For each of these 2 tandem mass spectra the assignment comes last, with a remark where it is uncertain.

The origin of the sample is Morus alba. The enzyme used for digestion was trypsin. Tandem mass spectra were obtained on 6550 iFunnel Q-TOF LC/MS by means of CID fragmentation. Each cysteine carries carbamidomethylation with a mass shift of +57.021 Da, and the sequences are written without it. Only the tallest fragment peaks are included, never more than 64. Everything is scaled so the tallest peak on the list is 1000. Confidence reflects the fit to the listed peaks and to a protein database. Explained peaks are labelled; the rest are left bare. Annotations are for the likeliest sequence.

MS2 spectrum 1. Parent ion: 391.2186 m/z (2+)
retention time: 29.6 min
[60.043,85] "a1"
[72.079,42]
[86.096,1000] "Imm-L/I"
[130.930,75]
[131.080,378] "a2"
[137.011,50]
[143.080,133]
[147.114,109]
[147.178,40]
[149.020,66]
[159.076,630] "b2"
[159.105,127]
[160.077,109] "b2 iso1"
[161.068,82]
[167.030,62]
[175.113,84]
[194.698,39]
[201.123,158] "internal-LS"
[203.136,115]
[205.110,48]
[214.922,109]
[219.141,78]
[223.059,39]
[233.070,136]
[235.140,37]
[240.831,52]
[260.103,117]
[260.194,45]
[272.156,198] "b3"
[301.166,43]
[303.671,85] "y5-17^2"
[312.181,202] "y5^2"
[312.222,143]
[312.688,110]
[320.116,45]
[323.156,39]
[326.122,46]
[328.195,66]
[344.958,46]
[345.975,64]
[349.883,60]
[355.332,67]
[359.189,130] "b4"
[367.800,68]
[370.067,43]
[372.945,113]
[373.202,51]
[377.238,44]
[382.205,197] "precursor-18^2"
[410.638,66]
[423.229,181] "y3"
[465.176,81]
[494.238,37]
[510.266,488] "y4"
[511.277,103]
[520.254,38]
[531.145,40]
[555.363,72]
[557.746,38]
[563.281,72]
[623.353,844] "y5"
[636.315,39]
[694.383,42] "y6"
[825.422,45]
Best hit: SALSTFR (confidence 60%)
Measured neutral mass: 780.423 Da

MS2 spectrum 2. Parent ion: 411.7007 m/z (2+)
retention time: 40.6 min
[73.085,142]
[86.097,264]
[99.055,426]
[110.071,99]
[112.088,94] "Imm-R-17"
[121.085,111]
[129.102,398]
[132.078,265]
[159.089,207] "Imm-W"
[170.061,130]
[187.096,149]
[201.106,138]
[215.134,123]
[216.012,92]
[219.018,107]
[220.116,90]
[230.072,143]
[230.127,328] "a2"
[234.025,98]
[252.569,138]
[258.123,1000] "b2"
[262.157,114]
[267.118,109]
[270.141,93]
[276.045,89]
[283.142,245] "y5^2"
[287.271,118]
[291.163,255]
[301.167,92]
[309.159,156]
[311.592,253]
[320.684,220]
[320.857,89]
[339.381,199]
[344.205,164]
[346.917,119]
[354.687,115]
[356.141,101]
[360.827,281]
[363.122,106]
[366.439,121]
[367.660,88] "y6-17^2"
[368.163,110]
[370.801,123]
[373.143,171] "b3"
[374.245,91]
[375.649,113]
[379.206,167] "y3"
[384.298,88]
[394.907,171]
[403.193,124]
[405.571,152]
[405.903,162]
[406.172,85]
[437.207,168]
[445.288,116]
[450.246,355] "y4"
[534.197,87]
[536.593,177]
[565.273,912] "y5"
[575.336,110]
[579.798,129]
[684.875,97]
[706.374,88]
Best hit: AWDAFGR (confidence 80%)
Measured neutral mass: 821.387 Da